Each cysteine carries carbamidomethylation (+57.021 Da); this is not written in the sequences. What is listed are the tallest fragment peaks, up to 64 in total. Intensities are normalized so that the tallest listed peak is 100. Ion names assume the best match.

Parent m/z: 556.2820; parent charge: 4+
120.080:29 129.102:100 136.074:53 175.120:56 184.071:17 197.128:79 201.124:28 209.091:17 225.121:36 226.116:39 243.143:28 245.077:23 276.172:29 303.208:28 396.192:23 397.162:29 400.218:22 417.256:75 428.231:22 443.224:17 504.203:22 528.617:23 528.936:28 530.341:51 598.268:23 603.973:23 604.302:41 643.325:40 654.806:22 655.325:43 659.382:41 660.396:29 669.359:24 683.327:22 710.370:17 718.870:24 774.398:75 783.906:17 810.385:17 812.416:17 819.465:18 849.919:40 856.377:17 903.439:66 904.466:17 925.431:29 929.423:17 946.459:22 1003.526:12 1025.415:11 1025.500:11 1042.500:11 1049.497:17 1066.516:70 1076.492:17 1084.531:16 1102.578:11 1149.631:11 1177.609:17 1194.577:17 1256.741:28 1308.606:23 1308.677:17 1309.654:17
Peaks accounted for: y1+ +R = 175.120 | y2+ +K = 303.208 | y8+ = 1049.497 | y10+ +FI = 1309.654 | y10++ = 655.325 | y13++ +FNQ = 849.919 | b2+ +[Gln->pyro-Glu]-QI = 225.121 | b16+++ = 683.327 | y5-H2O+ = 643.325 | y11-H2O++ = 710.370 | b8-H2O+ = 1042.500 | a2+ = 197.128 | immonium F = 120.080
Putative IDs:
- [Gln->pyro-Glu]-QILWFNQFIKEMDNEKR, probability 30%
Observed mass: 2221.099 Da

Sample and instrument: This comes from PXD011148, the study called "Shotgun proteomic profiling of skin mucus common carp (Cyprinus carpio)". Sample origin: Cyprinus carpio. Digestion protease: trypsin. Run on TripleTOF 5600.